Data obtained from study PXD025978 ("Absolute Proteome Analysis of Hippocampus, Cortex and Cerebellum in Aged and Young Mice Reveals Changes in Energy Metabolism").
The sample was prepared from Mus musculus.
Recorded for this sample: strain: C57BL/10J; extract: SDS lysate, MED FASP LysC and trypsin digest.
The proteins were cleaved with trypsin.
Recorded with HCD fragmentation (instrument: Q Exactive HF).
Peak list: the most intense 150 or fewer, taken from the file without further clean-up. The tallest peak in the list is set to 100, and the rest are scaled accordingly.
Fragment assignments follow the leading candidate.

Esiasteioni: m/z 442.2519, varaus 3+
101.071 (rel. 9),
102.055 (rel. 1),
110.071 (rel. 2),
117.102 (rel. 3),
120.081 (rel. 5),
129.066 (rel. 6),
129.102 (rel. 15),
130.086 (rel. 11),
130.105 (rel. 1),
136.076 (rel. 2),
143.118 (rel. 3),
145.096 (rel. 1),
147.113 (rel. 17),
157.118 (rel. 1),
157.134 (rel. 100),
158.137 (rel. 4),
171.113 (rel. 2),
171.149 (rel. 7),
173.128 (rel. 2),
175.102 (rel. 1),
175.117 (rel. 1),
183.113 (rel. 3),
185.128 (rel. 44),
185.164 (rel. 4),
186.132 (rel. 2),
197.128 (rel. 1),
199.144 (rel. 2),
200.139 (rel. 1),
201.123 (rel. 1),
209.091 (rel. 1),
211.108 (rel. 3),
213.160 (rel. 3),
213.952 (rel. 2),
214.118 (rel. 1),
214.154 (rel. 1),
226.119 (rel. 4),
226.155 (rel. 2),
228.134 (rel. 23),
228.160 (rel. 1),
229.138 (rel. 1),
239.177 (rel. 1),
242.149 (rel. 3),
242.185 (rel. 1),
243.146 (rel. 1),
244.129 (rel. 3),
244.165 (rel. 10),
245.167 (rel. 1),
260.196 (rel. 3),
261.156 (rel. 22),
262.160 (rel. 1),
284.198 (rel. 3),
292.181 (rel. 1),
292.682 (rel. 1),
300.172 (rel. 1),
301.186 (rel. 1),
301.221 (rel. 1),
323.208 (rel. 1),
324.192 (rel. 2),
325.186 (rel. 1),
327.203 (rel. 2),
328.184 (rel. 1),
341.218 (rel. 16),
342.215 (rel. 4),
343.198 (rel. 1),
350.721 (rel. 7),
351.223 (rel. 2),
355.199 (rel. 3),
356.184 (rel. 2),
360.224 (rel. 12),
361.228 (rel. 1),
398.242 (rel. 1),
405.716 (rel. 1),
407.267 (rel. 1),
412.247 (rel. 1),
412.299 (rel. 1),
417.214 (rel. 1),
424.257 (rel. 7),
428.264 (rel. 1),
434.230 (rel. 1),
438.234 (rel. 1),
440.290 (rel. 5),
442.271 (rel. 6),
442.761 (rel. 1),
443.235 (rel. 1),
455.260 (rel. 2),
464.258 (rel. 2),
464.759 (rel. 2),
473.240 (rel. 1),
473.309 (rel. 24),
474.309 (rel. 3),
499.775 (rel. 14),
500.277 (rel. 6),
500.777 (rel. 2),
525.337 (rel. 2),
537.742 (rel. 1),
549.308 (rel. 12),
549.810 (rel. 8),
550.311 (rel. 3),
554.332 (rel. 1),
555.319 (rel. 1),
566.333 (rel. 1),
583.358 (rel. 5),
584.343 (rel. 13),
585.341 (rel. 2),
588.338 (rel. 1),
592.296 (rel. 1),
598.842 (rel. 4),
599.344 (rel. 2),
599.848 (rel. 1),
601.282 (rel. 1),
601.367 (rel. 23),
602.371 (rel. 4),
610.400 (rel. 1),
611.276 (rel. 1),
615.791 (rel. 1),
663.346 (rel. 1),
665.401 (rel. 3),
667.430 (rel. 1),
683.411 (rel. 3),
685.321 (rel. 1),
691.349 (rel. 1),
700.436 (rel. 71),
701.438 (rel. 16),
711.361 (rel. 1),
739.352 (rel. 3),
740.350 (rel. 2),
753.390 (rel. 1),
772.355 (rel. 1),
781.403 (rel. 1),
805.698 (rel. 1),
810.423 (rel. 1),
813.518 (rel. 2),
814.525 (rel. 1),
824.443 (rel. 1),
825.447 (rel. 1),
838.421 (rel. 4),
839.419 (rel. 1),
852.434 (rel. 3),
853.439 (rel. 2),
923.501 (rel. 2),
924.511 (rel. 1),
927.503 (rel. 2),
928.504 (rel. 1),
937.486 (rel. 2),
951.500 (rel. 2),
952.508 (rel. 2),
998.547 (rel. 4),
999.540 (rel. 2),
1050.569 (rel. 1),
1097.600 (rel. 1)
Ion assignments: a2 (101.07); immonium F (120.08); b2 (129.07); y1-18 (129.10); y1-17 (130.09); y1-18 iso1 (130.11); immonium Y (136.08); y1 (147.11); a3 (200.14); b3 (228.13); b3 iso1 (229.14); y2-18 (242.19); y2 (260.20); b4 (327.20); int(AVVA) (341.22); b5 (398.24); y3 (407.27); b6 (455.26); y8(2+) (464.26); y8(2+) iso1 (464.76); y9(2+) (499.78); y9(2+) iso1 (500.28); y9(2+) iso2 (500.78); y10(2+) (549.31); y10(2+) iso1 (549.81); y10(2+) iso2 (550.31); y11(2+) (598.84); y11(2+) iso1 (599.34); y11(2+) iso2 (599.85); y8 (927.50); y8 iso1 (928.50); y9 (998.55); y10 (1097.60)
Candidates:
1) GAVVAGSRGYFLK - 0.99
Theoretical neutral mass: 1323.7299 Da
Precursor error: +3.0 ppm
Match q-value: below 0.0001
Taxon: Mus musculus
Residues the ladder does not order: G1-A2, S7-Y10